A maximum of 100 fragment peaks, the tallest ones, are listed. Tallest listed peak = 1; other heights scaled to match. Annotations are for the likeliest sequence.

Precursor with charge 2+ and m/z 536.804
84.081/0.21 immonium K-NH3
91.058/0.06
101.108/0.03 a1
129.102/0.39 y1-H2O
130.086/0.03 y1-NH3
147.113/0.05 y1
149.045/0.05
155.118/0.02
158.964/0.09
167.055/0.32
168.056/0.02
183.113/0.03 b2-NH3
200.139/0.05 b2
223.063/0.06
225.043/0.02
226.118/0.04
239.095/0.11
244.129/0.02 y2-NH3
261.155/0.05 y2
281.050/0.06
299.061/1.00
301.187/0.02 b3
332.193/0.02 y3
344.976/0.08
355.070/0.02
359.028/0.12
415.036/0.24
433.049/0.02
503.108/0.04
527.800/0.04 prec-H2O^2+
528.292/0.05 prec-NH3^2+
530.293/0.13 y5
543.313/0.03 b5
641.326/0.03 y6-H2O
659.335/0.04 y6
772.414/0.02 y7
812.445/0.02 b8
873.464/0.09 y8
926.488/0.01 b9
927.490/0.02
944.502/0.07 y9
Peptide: KATIEPTANK (near certain, 99%)
PTMs: none | Molecular formula: C46H81N13O16 | Explained intensity: 37% | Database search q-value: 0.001 | Order taken from the database: P6-T7

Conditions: Biological source: Arabidopsis thaliana. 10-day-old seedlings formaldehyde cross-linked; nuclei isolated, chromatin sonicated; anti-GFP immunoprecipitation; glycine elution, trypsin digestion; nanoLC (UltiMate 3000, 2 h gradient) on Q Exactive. Enzyme used for proteolysis: trypsin. The measurements used Q Exactive as the mass spectrometer and HCD for fragmentation.